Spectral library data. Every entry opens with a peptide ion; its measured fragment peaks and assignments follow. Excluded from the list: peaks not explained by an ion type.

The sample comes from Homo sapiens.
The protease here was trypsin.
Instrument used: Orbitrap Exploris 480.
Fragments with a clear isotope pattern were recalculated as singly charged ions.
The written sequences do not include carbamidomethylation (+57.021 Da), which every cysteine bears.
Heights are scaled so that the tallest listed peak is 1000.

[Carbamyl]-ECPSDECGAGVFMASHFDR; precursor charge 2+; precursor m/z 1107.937
173.0565   29 (b1); 175.1199   126 (y1); 290.1466   44 (y2)
300.1200   64 (int. PSD); 333.0877   90 (b2); 429.1628   106 (int. PSDE)
437.2177   92 (y3); 460.1529   42 (int. CPSD); 574.2767   96 (y4)
589.1940   96 (int. PSDEC); 661.3078   178 (y5); 732.3464   179 (y6)
792.3405   36 (y14(2+)); 863.3881   151 (y7); 1010.4571   364 (y8)
1099.4325   182 (precursor-NH3(2+)); 1166.5472   310 (y10); 1237.5820   114 (y11)
1294.6058   269 (y12); 1454.6421   177 (y13); 1583.6879   152 (y14)
1698.7162   45 (y15); 1785.7491   76 (y16); 1864.7825   93 (y17-H2O)
1882.7927   1000 (y17); 2024.8088   172 (y18-H2O); 2042.8198   645 (y18)
Chance of being right: 90%